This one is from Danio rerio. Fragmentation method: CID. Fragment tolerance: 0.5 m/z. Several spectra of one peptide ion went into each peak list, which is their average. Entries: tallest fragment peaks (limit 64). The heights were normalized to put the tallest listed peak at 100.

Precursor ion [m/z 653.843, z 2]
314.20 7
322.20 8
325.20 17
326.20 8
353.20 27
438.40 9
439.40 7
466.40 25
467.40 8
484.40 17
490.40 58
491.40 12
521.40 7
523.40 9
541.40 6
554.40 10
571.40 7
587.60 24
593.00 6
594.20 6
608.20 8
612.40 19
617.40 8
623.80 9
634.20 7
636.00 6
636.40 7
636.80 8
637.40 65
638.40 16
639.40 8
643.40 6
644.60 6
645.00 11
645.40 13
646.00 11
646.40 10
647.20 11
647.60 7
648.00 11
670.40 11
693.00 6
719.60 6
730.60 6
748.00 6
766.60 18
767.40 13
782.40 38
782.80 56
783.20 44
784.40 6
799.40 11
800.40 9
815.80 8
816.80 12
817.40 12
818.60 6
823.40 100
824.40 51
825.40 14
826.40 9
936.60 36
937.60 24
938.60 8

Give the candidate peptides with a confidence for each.
EAGLLGEFPAFR
Confidence in the match: 0.99
Lower-ranked matches: n/a

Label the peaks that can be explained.
322.20 is y2 | 353.20 is b4-H2O | 466.40 is b5-H2O | 467.40 is b5-H2O isotope | 484.40 is b5 | 490.40 is y4 | 491.40 is y4 isotope | 523.40 is b6-H2O | 541.40 is b6 | 637.40 is y5 | 638.40 is y5 isotope | 645.00 is p-H2O^2 | 670.40 is b7 | 766.60 is y6 | 799.40 is b8-H2O | 817.40 is b8 | 818.60 is b8 isotope | 823.40 is y7 | 824.40 is y7 isotope | 936.60 is y8 | 937.60 is y8 isotope

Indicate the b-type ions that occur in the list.
b5, b6, b7 and b8.

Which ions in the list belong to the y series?
y2, y4, y5, y6, y7 and y8.